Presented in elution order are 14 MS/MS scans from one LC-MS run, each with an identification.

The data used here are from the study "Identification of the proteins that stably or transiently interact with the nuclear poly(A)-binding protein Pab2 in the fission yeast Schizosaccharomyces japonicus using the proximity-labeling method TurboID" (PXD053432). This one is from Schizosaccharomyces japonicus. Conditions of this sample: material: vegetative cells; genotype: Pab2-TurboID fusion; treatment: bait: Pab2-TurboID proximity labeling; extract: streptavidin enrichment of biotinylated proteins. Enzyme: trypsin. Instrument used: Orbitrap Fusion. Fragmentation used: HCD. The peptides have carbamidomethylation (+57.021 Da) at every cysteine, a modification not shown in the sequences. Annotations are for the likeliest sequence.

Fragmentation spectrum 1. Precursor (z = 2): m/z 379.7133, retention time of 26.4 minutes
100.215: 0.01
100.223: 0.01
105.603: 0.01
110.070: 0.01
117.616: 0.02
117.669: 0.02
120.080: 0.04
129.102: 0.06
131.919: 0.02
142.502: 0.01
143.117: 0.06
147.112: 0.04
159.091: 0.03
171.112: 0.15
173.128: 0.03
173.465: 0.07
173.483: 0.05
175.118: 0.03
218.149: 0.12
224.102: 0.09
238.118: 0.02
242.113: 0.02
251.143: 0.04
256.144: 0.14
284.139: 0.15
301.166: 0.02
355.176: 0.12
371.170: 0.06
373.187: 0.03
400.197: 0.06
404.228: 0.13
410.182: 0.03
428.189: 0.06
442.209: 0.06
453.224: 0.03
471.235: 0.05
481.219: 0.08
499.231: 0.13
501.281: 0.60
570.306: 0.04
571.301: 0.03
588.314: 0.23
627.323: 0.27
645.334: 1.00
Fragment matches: 147.112 y1 +K | 218.149 y2 +A | 404.228 y3 +W | 501.281 y4 +P | 251.143 y4++ | 588.314 y5 +S | 645.334 y6 +G | 171.112 b2 +LG | 129.102 y1-H2O | 570.306 y5-H2O | 627.323 y6-H2O | 143.117 a2 | 224.102 internal-GSP-H2O | 242.113 internal-GSP | 256.144 internal-PW-CO | 284.139 internal-PW | 355.176 internal-PWA | 371.170 internal-SPW | 428.189 internal-GSPW | 442.209 internal-SPWA | 159.091 immonium W
Hits:
1) LGSPWAK (near certain)

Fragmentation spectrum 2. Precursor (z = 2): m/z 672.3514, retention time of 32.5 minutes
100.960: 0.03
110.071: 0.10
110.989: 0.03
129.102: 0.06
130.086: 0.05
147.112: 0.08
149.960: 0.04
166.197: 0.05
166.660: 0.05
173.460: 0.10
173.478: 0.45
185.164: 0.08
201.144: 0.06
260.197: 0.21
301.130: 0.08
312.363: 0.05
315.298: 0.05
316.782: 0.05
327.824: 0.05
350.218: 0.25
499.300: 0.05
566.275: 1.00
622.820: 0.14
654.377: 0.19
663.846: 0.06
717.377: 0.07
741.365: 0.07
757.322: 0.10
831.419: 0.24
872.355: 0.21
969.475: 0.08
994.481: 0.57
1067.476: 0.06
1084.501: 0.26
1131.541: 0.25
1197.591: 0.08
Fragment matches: 147.112 y1 +K | 260.197 y2 +L | 717.377 y6 | 831.419 y7 +N | 994.481 y8 +Y | 1131.541 y9 +H | 566.275 y9++ | 622.820 y10++ +L | 350.218 b3 +VLH | 741.365 b6 +YNN | 969.475 b8 +LD | 1084.501 b9 +D | 1197.591 b10 +L | 129.102 y1-H2O | 130.086 y1-NH3 | 1067.476 b9-NH3 | 185.164 a2 | 301.130 internal-HY | 110.071 immonium H
Hits:
1) VLHYNNLDDLK (near certain)

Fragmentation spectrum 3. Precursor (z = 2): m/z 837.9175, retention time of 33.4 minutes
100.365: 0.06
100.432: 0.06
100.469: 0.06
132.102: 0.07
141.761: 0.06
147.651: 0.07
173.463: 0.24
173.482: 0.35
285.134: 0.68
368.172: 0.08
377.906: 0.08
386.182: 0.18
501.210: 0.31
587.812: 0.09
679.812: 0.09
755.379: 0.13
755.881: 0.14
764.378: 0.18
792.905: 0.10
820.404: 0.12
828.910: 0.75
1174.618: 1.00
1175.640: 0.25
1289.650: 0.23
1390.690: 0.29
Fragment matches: 1174.618 y11 | 587.812 y11++ | 1289.650 y12 +D | 1390.690 y13 +T | 764.378 y14++ +H | 285.134 b2 +FH | 386.182 b3 +T | 501.210 b4 +D | 755.379 y14-H2O++ | 755.881 y14-NH3++ | 368.172 b3-H2O | 828.910 precursor-H2O++
Hits:
1) FHTDPSGCTATVILR (very likely)

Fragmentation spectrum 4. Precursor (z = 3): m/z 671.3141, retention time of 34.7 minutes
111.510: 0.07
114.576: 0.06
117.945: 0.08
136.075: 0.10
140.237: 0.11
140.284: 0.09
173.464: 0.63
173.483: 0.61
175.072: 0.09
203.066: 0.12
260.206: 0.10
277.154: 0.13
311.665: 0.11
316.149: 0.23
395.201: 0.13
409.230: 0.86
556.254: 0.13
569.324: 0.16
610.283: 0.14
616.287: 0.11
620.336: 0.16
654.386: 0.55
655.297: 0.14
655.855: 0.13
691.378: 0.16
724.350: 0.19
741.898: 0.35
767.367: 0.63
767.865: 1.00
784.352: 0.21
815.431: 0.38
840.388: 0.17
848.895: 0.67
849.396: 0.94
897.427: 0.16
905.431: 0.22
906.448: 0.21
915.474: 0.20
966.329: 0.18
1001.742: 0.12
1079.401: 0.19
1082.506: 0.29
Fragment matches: 409.230 y3 +PHR | 655.297 y5 +MD | 784.352 y6 +E | 897.427 y7 +L | 1082.506 y9 +GQ | 610.283 y10++ +H | 767.367 y13++ +SIN | 848.895 y14++ +Y | 905.431 y15++ +L | 203.066 b2 +SD | 316.149 b3 +L | 840.388 y14-NH3++ | 175.072 a2 | 136.075 immonium Y | 767.865 y13++ M+1 | 849.396 y14++ M+1
Hits:
1) SDLYSINHGQLEMDPHR (near certain)

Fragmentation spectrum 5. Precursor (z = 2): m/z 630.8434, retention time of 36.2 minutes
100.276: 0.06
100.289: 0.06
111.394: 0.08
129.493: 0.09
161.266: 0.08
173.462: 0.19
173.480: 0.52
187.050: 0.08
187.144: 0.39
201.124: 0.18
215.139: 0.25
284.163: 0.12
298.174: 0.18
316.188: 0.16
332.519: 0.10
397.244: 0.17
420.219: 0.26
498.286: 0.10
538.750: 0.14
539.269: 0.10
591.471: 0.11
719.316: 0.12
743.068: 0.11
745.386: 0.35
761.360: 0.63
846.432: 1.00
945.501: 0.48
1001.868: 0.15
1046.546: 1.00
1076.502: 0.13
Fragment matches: 420.219 y4 | 745.386 y7 +LPD | 846.432 y8 +T | 945.501 y9 +V | 1046.546 y10 +T | 215.139 b2 +TI | 316.188 b3 +T | 298.174 b3-H2O | 397.244 b4-H2O | 498.286 b5-H2O | 187.144 a2 | 201.124 internal-TV
Hits:
1) TITVTLPDGSTR (very likely)

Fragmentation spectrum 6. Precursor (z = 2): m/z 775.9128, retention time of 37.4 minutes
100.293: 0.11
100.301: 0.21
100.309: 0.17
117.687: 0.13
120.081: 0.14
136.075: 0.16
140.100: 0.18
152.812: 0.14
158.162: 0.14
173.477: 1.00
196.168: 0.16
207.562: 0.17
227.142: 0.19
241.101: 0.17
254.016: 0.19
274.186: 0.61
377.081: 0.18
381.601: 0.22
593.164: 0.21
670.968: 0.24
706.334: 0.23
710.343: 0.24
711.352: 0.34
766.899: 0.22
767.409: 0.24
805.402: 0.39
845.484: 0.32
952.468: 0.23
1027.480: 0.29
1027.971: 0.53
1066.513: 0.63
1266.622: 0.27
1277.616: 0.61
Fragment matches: 274.186 y2 +VR | 706.334 y6 | 805.402 y7 +V | 952.468 y8 +F | 1066.513 y9 +N | 1266.622 y11 +SI | 845.484 b8 | 766.899 precursor-H2O++ | 120.081 immonium F
Hits:
1) KGVSINFVTSEDVR (very likely)

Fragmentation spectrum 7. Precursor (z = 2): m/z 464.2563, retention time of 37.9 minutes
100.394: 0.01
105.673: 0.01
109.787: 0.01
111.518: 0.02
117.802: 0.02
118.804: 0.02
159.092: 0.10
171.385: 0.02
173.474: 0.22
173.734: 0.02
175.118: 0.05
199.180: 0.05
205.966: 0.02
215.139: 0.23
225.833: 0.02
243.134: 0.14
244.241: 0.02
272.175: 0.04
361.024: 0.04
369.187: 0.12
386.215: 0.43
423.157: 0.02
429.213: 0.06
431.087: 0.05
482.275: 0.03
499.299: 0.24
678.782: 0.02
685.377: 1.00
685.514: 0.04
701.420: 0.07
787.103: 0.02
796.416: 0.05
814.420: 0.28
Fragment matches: 175.118 y1 +R | 386.215 y3 +PN | 499.299 y4 +L | 685.377 y5 +W | 814.420 y6 +E | 243.134 b2 +IE | 429.213 b3 +W | 369.187 y3-NH3 | 482.275 y4-NH3 | 796.416 y6-H2O | 215.139 a2 | 159.092 immonium W
Hits:
1) IEWLPNR (near certain)

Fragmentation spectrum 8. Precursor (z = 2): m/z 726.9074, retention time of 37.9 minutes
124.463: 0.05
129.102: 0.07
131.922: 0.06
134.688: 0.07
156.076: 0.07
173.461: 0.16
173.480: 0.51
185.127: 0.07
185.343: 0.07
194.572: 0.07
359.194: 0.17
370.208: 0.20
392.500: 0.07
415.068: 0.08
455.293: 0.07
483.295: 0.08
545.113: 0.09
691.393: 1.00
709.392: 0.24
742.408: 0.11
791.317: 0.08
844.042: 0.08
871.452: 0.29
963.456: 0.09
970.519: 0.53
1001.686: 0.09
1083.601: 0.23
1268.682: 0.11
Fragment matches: 359.194 y3 +PDK | 742.408 y7 | 871.452 y8 +E | 970.519 y9 +V | 1083.601 y10 +I | 1268.682 y12 +GQ | 185.127 b2 +IA | 370.208 b4 +GQ | 483.295 b5 +I | 129.102 y1-H2O
Hits:
1) IAGQIVELAAQPDK (very likely)

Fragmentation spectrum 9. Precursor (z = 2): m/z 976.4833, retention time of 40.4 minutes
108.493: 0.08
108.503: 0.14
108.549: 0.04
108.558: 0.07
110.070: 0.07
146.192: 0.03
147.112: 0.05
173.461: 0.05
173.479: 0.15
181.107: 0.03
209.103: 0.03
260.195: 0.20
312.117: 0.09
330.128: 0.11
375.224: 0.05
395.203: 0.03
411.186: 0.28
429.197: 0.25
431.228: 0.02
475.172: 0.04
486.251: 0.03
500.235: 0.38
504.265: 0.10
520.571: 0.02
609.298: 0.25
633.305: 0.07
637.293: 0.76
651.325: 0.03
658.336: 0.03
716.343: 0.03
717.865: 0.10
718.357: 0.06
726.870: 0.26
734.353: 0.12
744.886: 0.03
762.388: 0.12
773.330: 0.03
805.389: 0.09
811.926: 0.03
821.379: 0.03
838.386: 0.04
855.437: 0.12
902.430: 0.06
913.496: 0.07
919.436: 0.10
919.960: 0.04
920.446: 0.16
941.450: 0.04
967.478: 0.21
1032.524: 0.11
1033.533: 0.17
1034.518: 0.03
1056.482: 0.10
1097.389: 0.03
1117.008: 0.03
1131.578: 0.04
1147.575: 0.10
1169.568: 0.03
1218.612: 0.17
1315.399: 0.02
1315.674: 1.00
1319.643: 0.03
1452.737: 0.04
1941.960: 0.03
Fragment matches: 147.112 y1 +K | 260.195 y2 +I | 375.224 y3 +D | 504.265 y4 +E | 633.305 y5 +E | 805.389 y7 +AT | 919.436 y8 +N | 1032.524 y9 +L | 1131.578 y10 +V | 1315.674 y12 +PS | 658.336 y12++ | 1452.737 y13 +H | 726.870 y13++ | 762.388 y14++ +A | 811.926 y15++ +V | 855.437 y16++ +S | 919.960 y17++ +E | 330.128 b3 +[+42.0106]-AES | 429.197 b4 +V | 500.235 b5 +A | 637.293 b6 +H | 734.353 b7 +P | 821.379 b8 +S | 920.446 b9 +V | 1033.533 b10 +L | 1147.575 b11 +N | 1218.612 b12 +A | 486.251 y4-H2O | 717.865 y13-H2O++ | 718.357 y13-NH3++ | 312.117 b3-H2O | 411.186 b4-H2O | 716.343 b7-H2O | 902.430 b9-H2O | 651.325 b13-H2O++ | 609.298 a6 | 967.478 precursor-H2O++ | 181.107 internal-AH-CO | 209.103 internal-AH | 395.203 internal-SVAH | 110.070 immonium H
Hits:
1) [+42.0106]-AESVAHPSVLNATEEDIK (near certain)

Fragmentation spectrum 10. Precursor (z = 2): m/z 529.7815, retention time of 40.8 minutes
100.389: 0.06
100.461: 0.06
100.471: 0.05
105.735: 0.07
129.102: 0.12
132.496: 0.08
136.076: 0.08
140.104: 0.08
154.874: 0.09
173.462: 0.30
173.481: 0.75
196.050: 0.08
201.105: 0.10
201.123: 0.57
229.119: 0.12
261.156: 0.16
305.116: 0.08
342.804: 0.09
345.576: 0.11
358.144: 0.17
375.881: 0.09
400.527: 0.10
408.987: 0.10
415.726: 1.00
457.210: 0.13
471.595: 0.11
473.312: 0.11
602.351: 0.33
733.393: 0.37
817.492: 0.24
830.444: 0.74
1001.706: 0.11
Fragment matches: 261.156 y2 +NK | 473.312 y4 +VL | 602.351 y5 +E | 733.393 y6 +M | 830.444 y7 +P | 415.726 y7++ | 229.119 b2 +DL | 457.210 b4 +PM | 129.102 y1-H2O | 201.123 a2 | 358.144 internal-PME
Hits:
1) DLPMEVLNK (near certain)

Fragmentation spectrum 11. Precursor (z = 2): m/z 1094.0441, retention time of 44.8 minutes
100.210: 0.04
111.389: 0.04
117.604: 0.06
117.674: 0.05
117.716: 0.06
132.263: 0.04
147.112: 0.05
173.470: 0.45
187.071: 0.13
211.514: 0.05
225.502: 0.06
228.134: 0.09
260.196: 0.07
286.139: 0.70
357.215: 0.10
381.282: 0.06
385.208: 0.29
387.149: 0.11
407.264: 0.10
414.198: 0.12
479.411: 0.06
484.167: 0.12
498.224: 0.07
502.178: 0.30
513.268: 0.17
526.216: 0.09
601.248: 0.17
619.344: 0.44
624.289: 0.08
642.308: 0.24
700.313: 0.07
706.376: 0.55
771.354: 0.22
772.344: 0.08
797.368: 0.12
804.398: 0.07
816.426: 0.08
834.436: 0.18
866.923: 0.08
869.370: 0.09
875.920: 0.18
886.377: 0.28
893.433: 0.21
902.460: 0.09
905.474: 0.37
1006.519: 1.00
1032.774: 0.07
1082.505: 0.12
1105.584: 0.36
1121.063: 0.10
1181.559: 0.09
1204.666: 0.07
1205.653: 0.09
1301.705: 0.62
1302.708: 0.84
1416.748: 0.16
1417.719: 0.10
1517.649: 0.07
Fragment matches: 147.112 y1 +K | 260.196 y2 +L | 407.264 y3 +F | 619.344 y5 +PD | 706.376 y6 +S | 834.436 y7 +Q | 905.474 y8 +A | 1006.519 y9 +T | 1105.584 y10 +V | 1204.666 y11 +V | 1301.705 y12 +P | 1416.748 y13 +D | 187.071 b2 +GE | 286.139 b3 +V | 385.208 b4 +V | 513.268 b5 +Q | 642.308 b6 +E | 771.354 b7 +E | 886.377 b8 +D | 1082.505 b10 +PV | 1181.559 b11 +V | 816.426 y7-H2O | 893.433 y16-NH3++ | 624.289 b6-H2O | 357.215 a4 | 228.134 internal-VQ | 387.149 internal-QEE | 502.178 internal-QEED | 1302.708 y12 M+1
Hits:
1) GEVVQEEDPVVTAQSPDFLK (near certain)

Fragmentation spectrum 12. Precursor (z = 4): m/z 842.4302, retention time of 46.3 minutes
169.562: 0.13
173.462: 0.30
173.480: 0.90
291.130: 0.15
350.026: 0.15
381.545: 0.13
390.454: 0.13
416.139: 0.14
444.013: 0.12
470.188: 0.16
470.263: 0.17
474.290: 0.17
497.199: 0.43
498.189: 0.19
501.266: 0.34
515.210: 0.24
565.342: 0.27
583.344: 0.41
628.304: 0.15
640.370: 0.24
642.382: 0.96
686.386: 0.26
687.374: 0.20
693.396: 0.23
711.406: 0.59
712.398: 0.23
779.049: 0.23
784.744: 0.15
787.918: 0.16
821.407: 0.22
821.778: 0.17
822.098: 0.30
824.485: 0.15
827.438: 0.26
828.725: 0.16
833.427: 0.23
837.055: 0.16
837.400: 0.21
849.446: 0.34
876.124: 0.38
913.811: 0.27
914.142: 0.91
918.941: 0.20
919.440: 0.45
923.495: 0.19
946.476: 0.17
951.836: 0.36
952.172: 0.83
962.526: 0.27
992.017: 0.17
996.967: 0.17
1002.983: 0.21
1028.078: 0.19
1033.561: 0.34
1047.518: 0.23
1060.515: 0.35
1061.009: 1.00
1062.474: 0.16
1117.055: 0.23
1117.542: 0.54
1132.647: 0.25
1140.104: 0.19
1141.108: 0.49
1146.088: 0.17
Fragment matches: 501.266 y4 | 686.386 y6 +GK | 849.446 y7 +Y | 962.526 y8 +I | 1033.561 y9 +A | 1132.647 y10 +V | 1140.104 y21++ | 913.811 y25+++ | 416.139 b4 | 515.210 b5 +V | 628.304 b6 +I | 1002.983 b19++ | 497.199 b5-H2O | 498.189 b5-NH3
Hits:
1) EDGNVINFQAPTVHASLPNETVAIYGKPQEK (very likely)

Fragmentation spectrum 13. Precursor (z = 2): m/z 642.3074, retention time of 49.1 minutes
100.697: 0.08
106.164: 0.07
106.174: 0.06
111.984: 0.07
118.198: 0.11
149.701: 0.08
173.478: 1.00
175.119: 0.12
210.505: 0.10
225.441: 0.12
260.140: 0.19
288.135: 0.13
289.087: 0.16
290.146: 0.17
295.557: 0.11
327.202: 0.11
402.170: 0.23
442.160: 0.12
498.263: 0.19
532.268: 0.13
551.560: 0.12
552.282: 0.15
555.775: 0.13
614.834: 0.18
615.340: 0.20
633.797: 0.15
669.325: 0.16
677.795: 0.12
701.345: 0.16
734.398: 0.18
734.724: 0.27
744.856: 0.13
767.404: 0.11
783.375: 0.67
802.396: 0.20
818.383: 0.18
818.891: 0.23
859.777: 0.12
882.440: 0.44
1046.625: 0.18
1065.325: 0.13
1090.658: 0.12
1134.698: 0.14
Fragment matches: 175.119 y1 +R | 290.146 y2 +D | 532.268 y4 +LE | 669.325 y5 +H | 783.375 y6 +N | 882.440 y7 +V | 498.263 y8++ +L | 555.775 y9++ +D | 289.087 b2 +[+42.0106]-MD | 402.170 b3 +L | 633.797 precursor-NH3++ | 327.202 internal-LVN
Hits:
1) [+42.0106]-MDLVNHLEDR (near certain)

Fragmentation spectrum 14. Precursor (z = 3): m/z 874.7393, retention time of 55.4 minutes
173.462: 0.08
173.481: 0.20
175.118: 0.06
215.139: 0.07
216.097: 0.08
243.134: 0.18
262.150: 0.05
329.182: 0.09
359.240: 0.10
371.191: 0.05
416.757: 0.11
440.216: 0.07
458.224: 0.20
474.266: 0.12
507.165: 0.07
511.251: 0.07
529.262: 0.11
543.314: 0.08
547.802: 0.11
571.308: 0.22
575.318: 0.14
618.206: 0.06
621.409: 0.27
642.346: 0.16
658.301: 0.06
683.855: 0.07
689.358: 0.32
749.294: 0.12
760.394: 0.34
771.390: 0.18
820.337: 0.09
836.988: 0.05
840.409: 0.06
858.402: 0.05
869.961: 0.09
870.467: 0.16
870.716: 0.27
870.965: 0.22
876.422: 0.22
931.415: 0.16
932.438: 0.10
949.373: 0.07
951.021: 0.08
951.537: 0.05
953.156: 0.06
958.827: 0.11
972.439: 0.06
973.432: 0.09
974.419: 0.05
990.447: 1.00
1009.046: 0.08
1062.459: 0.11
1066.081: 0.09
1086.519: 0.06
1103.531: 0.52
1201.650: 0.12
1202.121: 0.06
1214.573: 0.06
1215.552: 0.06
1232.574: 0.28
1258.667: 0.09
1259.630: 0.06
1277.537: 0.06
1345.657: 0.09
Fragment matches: 175.118 y1 +R | 359.240 y3 +AL | 474.266 y4 +D | 575.318 y5 +T | 689.358 y6 +N | 760.394 y7 +A | 990.447 y9 +DD | 1103.531 y10 +L | 1232.574 y11 +E | 1345.657 y12 +L | 243.134 b2 +IE | 458.224 b4 +SQ | 571.308 b5 +L | 642.346 b6 +A | 771.390 b7 +E | 931.415 b8 +C | 1062.459 b9 +M | 1277.537 b11 +SQ | 858.402 y8-NH3 | 972.439 y9-H2O | 1214.573 y11-H2O | 1215.552 y11-NH3 | 440.216 b4-H2O | 215.139 a2 | 543.314 a5 | 216.097 internal-SQ | 329.182 internal-SQL | 371.191 internal-QLE | 507.165 internal-CMSQ
Hits:
1) IESQLAECMSQLELDDANTDALR (near certain)